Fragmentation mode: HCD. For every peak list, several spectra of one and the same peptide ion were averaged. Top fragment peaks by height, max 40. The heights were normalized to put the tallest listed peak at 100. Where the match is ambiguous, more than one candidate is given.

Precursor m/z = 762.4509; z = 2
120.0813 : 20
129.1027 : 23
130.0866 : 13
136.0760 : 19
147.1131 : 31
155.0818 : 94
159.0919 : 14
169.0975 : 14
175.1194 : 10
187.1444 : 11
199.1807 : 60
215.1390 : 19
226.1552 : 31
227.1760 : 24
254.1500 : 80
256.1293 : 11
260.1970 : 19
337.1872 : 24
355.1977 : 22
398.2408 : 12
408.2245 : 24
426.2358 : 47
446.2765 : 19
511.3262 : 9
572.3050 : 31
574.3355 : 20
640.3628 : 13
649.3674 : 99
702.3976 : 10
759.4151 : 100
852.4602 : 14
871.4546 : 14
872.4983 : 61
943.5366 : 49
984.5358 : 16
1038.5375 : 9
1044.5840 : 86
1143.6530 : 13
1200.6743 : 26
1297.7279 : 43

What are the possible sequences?
- ILPGVTAIGQGAWLK (confidence 0.99)

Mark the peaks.
ion	m/z
y1	147.11
y2	260.20
y3	446.28
y5	574.34
y6	702.40
y7	759.42
y8	872.50
y9	943.54
y10	1044.58
y11	1143.65
y12	1200.67
y13	1297.73
y13++	649.37
b2	227.18
y1-H2O	129.10
y1-NH3	130.09
y13-H2O++	640.36
a2	199.18
internal PG	155.08
internal PGV	254.15
internal PGVT	355.20
internal PGVTA	426.24
imm W	159.09

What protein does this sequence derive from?
Probable dimethyl sulfoxide reductase chain YnfF (ynfF, P77783), residues 752 to 766.

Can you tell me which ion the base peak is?
The peak at m/z 759.4151 belongs to y7, i.e. the last 7 residues (GQGAWLK), charge 1+.